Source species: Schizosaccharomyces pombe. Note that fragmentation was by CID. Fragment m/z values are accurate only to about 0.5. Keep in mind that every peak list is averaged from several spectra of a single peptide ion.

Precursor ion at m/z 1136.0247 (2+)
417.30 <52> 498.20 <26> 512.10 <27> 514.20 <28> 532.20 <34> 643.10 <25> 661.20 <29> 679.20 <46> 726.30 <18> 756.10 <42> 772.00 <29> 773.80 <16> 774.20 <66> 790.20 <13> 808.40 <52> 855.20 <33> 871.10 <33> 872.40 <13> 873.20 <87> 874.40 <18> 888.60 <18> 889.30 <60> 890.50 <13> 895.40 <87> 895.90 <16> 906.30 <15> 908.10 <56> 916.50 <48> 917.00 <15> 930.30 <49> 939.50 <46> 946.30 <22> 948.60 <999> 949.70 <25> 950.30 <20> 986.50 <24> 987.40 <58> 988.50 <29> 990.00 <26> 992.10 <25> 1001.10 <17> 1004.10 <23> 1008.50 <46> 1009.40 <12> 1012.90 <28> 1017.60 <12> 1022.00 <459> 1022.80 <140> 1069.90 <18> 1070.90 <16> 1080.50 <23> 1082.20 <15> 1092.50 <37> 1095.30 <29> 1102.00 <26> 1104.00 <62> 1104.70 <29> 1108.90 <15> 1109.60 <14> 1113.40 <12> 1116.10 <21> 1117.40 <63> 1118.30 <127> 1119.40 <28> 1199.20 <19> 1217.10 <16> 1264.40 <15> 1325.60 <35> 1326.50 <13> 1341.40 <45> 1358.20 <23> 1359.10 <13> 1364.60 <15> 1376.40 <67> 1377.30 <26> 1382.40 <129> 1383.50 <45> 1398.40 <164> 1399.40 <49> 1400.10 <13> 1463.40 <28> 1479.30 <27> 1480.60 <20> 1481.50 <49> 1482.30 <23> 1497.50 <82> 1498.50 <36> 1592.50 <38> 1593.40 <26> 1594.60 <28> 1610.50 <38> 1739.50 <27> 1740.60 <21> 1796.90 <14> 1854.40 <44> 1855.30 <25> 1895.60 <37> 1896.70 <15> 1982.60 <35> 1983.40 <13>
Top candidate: EVFPGMIVGGM[Oxidation]ELSEFDGANR, 0.80 or EVFPGM[Oxidation]IVGGMELSEFDGANR, 0.15
The fragments leave the site open.
Protein match: Thiamine thiazole synthase (thi2, P40998)
Position in protein: 274-294
Protein's organism: Schizosaccharomyces pombe
Fragment ions (top candidate): y5 = 532.20 | y6 = 679.20 | y7 = 808.40 | y8 = 895.40 | y9 = 1008.50 | y12 = 1341.40 | y13 = 1398.40 | y14 = 1497.50 | y15 = 1610.50 | y18 = 1895.60 | y18^2+ = 948.60 | y19^2+ = 1022.00 | b7 = 774.20 | b8 = 873.20 | b9 = 930.30 | b10 = 987.40 | b13 = 1376.40 | b14 = 1463.40 | b16 = 1739.50 | b19 = 1982.60 | y5-H2O = 514.20 | y14-NH3 = 1480.60 | b5-H2O = 512.10 | b6-H2O = 643.10 | b7-H2O = 756.10 | b8-H2O = 855.20 | b10 isotope = 988.50 | y9 isotope = 1009.40 | b13 isotope = 1377.30 | y13 isotope = 1399.40 | y14 isotope = 1498.50 | b16 isotope = 1740.60 | y18 isotope = 1896.70 | b19 isotope = 1983.40